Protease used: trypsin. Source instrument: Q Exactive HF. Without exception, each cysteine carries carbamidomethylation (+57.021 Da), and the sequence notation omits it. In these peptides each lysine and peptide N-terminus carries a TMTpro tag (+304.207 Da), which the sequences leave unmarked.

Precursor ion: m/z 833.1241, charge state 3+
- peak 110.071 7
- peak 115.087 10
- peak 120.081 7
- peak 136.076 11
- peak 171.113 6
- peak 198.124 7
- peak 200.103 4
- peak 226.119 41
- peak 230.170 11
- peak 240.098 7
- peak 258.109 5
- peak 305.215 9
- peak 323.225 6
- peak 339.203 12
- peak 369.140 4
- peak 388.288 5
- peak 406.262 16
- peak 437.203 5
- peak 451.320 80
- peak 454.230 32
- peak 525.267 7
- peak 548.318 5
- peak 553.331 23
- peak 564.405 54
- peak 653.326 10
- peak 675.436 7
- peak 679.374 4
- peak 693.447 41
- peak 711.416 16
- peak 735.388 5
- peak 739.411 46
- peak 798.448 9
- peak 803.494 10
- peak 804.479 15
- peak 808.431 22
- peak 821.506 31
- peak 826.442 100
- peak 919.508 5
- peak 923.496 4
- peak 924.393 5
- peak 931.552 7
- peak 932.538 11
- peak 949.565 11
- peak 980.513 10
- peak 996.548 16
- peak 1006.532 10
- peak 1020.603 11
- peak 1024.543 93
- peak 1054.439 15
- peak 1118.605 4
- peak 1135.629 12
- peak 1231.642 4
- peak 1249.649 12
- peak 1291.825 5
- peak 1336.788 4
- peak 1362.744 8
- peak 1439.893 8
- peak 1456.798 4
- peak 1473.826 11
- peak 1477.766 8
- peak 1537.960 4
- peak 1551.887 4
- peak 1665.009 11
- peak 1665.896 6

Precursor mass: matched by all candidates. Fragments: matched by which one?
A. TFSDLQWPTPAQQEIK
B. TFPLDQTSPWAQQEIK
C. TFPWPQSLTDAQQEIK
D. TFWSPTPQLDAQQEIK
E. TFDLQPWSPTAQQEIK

D, which is TFWSPTPQLDAQQEIK. For the b and y ions, the match counts are 10 for A, 9 for B, 11 for C, 17 for D and 9 for E.

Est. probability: 0.99
Interpreted peaks:
F immonium 120.081
PQ-CO internal 198.124
AQ internal 200.103
PQ internal 226.119
QE-H2O internal 240.098
QE internal 258.109
intact tag 305.215
PQL internal 339.203
b1 406.262
y1 451.320
PQLD internal 454.230
PQLDA internal 525.267
b2 553.331
y2 564.405
PQLDAQ internal 653.326
y3-H2O 675.436
y3 693.447
a3 711.416
b3 739.411
a4 798.448
y4-H2O 803.494
y4-NH3 804.479
b4-H2O 808.431
y4 821.506
b4 826.442
b5 923.496
y5-H2O 931.552
y5-NH3 932.538
y5 949.565
a6 996.548
b6-H2O 1006.532
y6 1020.603
b6 1024.543
y7-NH3 1118.605
y7 1135.629
b8-H2O 1231.642
b8 1249.649
b9 1362.744
y10-NH3 1456.798
y10 1473.826
b10 1477.766